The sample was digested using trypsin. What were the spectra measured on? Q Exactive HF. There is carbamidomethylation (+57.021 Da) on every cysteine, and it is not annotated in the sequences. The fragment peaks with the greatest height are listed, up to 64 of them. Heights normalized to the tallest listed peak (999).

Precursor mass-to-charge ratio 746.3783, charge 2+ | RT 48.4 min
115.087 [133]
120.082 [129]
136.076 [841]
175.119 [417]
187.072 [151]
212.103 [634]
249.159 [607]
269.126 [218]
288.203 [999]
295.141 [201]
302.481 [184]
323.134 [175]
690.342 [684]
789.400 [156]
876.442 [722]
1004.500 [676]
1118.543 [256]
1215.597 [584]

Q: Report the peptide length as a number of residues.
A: The peptide has 14 residues.

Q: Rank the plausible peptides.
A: YLPNGASVTADDLR (confident)

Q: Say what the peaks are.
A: imm(Y) at 136.08, y1 at 175.12, int AD at 187.07, int PN at 212.10, a2 at 249.16, int PNG at 269.13, y2 at 288.20, y6 at 690.34, y8 at 876.44, y10 at 1004.50, y11 at 1118.54, y12 at 1215.60

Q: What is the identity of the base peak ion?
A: The peak at m/z 288.203 is assigned to y2, which represents the last 2 residues (LR), charge 1+.